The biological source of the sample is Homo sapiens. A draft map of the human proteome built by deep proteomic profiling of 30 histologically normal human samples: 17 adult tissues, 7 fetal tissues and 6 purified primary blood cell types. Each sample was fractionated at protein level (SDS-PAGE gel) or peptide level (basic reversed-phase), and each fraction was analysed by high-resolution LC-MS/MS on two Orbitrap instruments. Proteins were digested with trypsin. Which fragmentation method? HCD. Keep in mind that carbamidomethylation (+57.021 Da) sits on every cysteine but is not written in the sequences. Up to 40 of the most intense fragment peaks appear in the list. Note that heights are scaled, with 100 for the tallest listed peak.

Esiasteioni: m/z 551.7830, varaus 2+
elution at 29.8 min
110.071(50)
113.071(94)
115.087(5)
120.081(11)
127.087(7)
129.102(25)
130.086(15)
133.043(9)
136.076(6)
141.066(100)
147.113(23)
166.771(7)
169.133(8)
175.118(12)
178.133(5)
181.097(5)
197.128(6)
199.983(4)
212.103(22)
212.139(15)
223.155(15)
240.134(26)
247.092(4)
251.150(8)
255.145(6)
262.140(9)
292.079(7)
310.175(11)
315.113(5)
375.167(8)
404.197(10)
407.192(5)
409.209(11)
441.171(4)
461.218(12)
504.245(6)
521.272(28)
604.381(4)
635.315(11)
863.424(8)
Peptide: (carb)-PVIDNPNYK - 99%
PTMs: carbamylation on the N-terminus | Chemical formula: C49H75N13O16 | Mass error: +5.4 ppm | Cleavages seen: 6 of 8 | Taxon: Homo sapiens
Assignments: a1 = 113.071 | y1-18 = 129.102 | y1-17 = 130.086 | immonium Y = 136.076 | b1 = 141.066 | y1 = 147.113 | internal NP = 212.103 | a2 = 212.139 | b2 = 240.134 | y2 = 310.175 | internal PNY = 375.167 | y3-17 = 407.192 | internal DNPN = 441.171 | y4-17 = 504.245 | y4 = 521.272 | y5 = 635.315 | y7 = 863.424